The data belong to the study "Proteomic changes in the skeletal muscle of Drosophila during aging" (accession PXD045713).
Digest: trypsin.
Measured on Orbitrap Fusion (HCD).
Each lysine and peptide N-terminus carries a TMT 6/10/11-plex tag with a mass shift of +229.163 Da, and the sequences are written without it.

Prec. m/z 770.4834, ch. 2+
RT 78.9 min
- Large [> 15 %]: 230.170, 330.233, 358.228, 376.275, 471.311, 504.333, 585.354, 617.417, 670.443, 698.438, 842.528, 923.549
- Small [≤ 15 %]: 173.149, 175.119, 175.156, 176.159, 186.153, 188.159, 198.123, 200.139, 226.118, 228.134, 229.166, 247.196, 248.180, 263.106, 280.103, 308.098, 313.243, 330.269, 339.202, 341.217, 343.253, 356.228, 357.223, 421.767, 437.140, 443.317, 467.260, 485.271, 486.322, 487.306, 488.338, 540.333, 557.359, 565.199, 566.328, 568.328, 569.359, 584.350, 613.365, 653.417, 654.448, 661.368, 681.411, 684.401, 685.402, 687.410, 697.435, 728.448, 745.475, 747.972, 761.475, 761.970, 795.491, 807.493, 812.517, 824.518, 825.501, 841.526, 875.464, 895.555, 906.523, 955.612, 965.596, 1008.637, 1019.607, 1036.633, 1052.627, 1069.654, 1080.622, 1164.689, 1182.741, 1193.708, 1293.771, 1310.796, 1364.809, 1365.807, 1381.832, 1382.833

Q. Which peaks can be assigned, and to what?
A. int(PQ-CO) (198.12), int(LN-CO) (200.14), int(PQ) (226.12), int(LN) (228.13), cleaved tag (230.17), a1+ (330.23), int(LPQ) (339.20), int(LNL) (341.22), b1+ (358.23), y1+ (376.28), y5++ (421.77), a2+ (443.32), int(PQIQ) (467.26), b2+ (471.31), y2-H2O+ (486.32), y2-NH3+ (487.31), y2+ (504.33), a3+ (557.36), b3-NH3+ (568.33), b3+ (585.35), y3+ (617.42), a4+ (670.44), b4-NH3+ (681.41), b4+ (698.44), y4-NH3+ (728.45), y4+ (745.48), precursor-H2O++ (761.48), precursor-NH3++ (761.97), b5+ (795.49), y5-NH3+ (825.50), y5+ (842.53), a6+ (895.56), b6-NH3+ (906.52), b6+ (923.55), y6+ (955.61), a7+ (1008.64), b7-NH3+ (1019.61), b7+ (1036.63), y7-NH3+ (1052.63), y7+ (1069.65), b8+ (1164.69), y8+ (1182.74)

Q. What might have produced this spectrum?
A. QLNLPQIQK - near certain

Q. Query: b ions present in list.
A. b1, b2, b3, b4, b5, b6, b7 and b8.